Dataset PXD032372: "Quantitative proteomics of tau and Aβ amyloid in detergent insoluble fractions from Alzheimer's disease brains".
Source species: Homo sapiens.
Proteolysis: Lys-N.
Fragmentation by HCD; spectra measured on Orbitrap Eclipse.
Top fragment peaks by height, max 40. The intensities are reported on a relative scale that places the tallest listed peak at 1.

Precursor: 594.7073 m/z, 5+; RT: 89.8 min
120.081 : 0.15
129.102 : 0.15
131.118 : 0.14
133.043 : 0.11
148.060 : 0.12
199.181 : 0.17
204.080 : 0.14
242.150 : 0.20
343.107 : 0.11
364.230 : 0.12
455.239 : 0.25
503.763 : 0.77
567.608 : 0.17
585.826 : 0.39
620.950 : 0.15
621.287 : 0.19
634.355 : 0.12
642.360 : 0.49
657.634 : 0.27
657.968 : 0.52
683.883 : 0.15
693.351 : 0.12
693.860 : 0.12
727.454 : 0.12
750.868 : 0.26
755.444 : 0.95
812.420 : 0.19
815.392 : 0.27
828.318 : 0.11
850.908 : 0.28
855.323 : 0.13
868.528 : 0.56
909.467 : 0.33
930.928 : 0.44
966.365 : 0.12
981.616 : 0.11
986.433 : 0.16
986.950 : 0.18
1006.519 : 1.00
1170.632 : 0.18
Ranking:
  KLVDWIILQC(+57.02)AEDIEHPPPGRAHFQ (confidence 0.99)
Mods: carbamidomethylation on C10 | Elemental formula: C135H205N37O37S | Calculated mass: 2968.5018 Da | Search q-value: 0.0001
Assignments: 120.081 -> imm. F; 133.043 -> imm. C(cam); 242.150 -> internal LQ; 455.239 -> y8^2; 503.763 -> y9^2; 567.608 -> y15^3; 620.950 -> y16^3; 621.287 -> y16^3+i; 642.360 -> b5; 693.351 -> y12^2; 727.454 -> a6; 750.868 -> y13^2; 755.444 -> b6; 812.420 -> y7; 815.392 -> y14^2; 850.908 -> y15^2; 868.528 -> b7; 909.467 -> y8; 930.928 -> y16^2; 981.616 -> b8; 986.433 -> y17-NH3^2; 1006.519 -> y9